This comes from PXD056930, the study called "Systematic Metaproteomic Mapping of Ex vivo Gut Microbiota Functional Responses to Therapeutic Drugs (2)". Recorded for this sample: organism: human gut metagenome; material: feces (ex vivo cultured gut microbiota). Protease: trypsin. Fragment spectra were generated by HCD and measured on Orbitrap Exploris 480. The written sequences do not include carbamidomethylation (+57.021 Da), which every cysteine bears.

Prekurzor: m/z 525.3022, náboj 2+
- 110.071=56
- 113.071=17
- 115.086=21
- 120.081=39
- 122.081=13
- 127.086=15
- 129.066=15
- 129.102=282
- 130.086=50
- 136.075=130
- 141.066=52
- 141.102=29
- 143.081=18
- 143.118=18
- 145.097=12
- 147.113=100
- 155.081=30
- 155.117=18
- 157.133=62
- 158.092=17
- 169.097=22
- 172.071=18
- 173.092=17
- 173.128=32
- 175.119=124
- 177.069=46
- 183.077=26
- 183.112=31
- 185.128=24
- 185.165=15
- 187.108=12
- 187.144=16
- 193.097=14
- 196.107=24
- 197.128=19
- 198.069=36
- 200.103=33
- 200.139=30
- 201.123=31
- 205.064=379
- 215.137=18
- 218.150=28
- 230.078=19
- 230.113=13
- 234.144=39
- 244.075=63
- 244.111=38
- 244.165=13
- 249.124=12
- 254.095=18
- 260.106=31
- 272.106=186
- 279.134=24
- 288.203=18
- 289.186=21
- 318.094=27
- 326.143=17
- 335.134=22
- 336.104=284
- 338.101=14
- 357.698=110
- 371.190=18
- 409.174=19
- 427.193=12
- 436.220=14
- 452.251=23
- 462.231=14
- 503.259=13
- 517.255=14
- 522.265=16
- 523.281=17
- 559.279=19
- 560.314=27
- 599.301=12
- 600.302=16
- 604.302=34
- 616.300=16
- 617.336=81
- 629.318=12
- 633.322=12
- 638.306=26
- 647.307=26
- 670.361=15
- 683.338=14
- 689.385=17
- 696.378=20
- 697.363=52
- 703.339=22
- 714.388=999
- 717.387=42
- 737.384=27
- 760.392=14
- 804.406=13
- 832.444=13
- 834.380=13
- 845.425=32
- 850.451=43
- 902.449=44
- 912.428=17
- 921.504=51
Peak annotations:
y_1-H2O	129.102
y_1-NH3	130.086
imm(Y)	136.075
y_1	147.113
b_2-NH3	183.112
b_2	200.139
y_2-NH3	201.123
y_2	218.150
y_3	289.186
y_4	452.251
y_5	523.281
y_6	638.306
y_7	737.384
b_8	832.444
y_8	850.451
y_9	921.504
Candidate: KALVDAYAAK
Match confidence: 90%
Monoisotopic mass: 1048.5917 Da; Share of listed intensity explained: 19%; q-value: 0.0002